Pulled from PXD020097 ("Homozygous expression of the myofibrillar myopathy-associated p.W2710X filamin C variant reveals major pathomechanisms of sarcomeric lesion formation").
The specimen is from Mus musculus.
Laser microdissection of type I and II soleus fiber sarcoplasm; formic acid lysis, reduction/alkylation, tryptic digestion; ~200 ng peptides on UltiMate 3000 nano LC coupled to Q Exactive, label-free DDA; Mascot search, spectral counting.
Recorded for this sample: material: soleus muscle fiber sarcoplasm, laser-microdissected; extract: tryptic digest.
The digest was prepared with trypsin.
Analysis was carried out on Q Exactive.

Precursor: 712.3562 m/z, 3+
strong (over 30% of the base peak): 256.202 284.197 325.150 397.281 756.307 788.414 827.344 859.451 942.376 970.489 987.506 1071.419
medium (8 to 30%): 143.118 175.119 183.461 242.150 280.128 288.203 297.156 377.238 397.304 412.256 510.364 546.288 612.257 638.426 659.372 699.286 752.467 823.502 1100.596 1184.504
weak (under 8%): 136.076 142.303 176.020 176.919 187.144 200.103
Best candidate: (+57.02)-ILIIQNAQLEDAGSYNC(+57.02)R (prob. 70%)
Precursor neutral mass: 2134.047 Da
Matched peaks: 136.076 [Y immonium], 143.118 [a1], 175.119 [y1], 200.103 [int(AQ)], 242.150 [int(IQ)], 256.202 [a2], 284.197 [b2], 397.281 [b3], 510.364 [b4], 612.257 [y4], 638.426 [b5], 699.286 [y5], 752.467 [b6], 756.307 [y6], 823.502 [b7], 827.344 [y7], 942.376 [y8], 1071.419 [y9], 1184.504 [y10]